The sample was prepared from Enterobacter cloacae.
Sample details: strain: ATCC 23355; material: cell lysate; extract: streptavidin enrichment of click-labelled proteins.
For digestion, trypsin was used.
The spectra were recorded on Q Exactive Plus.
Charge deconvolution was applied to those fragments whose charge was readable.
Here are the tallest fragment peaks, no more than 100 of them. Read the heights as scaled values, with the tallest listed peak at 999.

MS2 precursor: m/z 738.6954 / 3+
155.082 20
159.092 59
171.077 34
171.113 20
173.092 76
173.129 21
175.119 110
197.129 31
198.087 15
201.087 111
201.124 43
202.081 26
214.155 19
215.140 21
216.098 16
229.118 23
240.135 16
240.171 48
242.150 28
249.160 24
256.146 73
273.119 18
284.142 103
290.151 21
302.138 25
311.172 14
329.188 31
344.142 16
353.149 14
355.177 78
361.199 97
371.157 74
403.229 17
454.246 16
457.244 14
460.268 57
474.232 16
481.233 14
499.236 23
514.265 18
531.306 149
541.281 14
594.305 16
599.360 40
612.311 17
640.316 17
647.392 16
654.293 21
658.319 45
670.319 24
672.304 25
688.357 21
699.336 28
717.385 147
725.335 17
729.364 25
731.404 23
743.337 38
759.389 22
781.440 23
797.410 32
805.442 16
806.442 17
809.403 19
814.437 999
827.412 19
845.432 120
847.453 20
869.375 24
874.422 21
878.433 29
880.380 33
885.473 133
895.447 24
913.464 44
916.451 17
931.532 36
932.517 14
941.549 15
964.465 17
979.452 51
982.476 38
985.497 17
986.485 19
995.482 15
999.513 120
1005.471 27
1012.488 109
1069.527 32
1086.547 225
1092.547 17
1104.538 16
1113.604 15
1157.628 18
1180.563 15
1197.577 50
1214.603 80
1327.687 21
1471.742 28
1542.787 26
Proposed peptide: AETSPWAGSLQSNAPWAVWR
How sure: 99%
Also possible: none close
Modifications: none | Chemical formula: C101H144N28O29 | Precursor mass error: -0.5 ppm | Cleavages seen: 16 of 19 | Precursor neutral mass: 2213.064 Da | Order not shown by the fragments: A1-E2, P5-W6, G8-S9
Marked peaks:
Imm-W: 159.09
int. AV: 171.11
a2: 173.09
int. SL-28: 173.13
y1: 175.12
int. QS-18: 198.09
b2: 201.09
int. SL: 201.12
int. SN: 202.08
int. LQ-28: 214.16
int. QS: 216.10
int. LQ: 242.15
int. PW-28: 256.15
int. SNA: 273.12
int. PW: 284.14
b3: 302.14
int. PWA: 355.18
y2: 361.20
b4-18: 371.16
int. PWAV: 454.25
y3: 460.27
y4: 531.31
int. PWAGSL: 612.31
b6-18: 654.29
b6: 672.30
y5: 717.39
b7-18: 725.34
b7: 743.34
y6-17: 797.41
y6: 814.44
b9-18: 869.38
y7: 885.47
y16^2: 913.46
b10-18: 982.48
y8: 999.51
y9-17: 1069.53
y9: 1086.55
y10: 1214.60
y11: 1327.69
y13: 1471.74
y14: 1542.79